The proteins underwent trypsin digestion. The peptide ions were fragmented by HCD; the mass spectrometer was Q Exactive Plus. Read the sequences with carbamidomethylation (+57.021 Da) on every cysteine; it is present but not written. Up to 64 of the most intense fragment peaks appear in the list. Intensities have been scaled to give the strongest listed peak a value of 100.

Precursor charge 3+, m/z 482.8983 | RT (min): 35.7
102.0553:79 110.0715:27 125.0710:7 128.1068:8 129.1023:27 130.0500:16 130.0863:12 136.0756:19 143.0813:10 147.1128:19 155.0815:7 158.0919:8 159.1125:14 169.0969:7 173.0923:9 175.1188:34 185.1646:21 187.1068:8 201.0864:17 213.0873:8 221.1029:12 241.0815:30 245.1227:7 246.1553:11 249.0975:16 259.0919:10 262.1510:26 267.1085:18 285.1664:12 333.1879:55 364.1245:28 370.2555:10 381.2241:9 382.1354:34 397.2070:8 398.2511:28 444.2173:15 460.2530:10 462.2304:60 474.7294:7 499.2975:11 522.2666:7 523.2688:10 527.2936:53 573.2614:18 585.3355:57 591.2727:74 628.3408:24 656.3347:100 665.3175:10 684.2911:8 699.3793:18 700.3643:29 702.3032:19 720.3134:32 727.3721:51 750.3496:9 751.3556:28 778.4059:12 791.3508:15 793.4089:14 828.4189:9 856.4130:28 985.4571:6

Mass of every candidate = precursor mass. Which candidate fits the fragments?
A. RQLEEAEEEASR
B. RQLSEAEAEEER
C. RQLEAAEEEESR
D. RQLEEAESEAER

It's A: RQLEEAEEEASR. Matched b and y ions stand at 14 for A, 3 for B, 5 for C and 10 for D.

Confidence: confident, 99%
Peaks accounted for: E immonium at 102.06 | y1-NH3 at 158.09 | EA-CO internal at 173.09 | y1 at 175.12 | EA internal at 201.09 | EE-H2O internal at 241.08 | y2-NH3 at 245.12 | EE internal at 259.09 | y2 at 262.15 | b2 at 285.17 | y3 at 333.19 | a3 at 370.26 | b3-NH3 at 381.22 | b3 at 398.25 | y4-H2O at 444.22 | y4 at 462.23 | a4 at 499.30 | b4 at 527.29 | y5-H2O at 573.26 | y5 at 591.27 | a5 at 628.34 | b5 at 656.33 | a6 at 699.38 | y6-H2O at 702.30 | y6 at 720.31 | b6 at 727.37 | y7 at 791.35 | a7 at 828.42 | b7 at 856.41 | b8 at 985.46